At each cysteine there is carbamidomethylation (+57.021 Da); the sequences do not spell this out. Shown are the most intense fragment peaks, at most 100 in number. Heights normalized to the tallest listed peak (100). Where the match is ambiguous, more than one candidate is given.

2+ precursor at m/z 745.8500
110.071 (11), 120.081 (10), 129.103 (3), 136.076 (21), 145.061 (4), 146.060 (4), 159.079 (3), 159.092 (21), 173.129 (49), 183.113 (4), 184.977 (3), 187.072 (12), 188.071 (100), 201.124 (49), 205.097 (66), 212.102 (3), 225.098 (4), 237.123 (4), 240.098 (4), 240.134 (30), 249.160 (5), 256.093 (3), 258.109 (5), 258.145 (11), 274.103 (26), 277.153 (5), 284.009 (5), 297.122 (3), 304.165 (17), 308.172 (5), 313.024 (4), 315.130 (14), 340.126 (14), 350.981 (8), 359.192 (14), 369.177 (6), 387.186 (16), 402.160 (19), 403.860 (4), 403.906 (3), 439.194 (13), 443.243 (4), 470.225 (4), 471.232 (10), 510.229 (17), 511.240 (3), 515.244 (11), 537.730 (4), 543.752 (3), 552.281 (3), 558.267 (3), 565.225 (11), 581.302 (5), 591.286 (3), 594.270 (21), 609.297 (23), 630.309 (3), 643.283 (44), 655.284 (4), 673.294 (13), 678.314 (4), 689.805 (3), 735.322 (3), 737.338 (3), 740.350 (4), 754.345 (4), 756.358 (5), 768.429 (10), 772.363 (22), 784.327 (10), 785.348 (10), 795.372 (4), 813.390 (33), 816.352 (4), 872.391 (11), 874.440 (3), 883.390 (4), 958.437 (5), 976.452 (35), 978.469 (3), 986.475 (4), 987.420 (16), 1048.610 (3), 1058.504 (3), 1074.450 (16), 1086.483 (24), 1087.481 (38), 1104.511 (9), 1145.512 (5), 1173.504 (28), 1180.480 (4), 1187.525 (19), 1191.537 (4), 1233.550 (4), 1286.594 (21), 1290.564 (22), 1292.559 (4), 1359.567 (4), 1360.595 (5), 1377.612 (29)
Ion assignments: {"y1": 205.097, "y2": 304.165, "y5": 643.283, "y6": 756.358, "y7": 813.390, "y8": 976.452, "y9": 1104.511, "y10": 1233.550, "y11": 1290.564, "y12": 1377.612, "b2": 201.124, "b3": 258.145, "b4": 387.186, "b5": 515.244, "b6": 678.314, "b7": 735.322, "b11": 1187.525, "b11++": 594.270, "b12": 1286.594, "y7-H2O": 795.372, "y8-H2O": 958.437, "y9-H2O": 1086.483, "y9-NH3": 1087.481, "y9-H2O++": 543.752, "y12-NH3": 1360.595, "b2-H2O": 183.113, "b3-H2O": 240.134, "b4-H2O": 369.177, "a2": 173.129, "a4": 359.192, "parent-NH3++": 737.338, "internal SG": 145.061, "internal GE": 187.072, "internal HS": 225.098, "internal EQ-H2O": 240.098, "internal SGE-H2O": 256.093, "internal EQ": 258.109, "internal SGE": 274.103, "internal GEQ-H2O": 297.122, "internal GIH": 308.172, "internal GEQ": 315.130, "internal HSD": 340.126, "internal SGEQ": 402.160, "internal HSDV": 439.194, "internal YGIH": 471.232, "immonium H": 110.071, "immonium Y": 136.076, "immonium W": 159.092}
Peptide candidates:
1) ISGEQYGIHSDVW	confident
PTMs: none
Formula: C67H95N17O22
Precursor error: +1.1 ppm
Share of listed intensity explained: 64%
Species: Homo sapiens
Residues whose order the peaks leave open: H9-D11

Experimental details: The sample was sourced from Homo sapiens. Peptide fragmentation: HCD.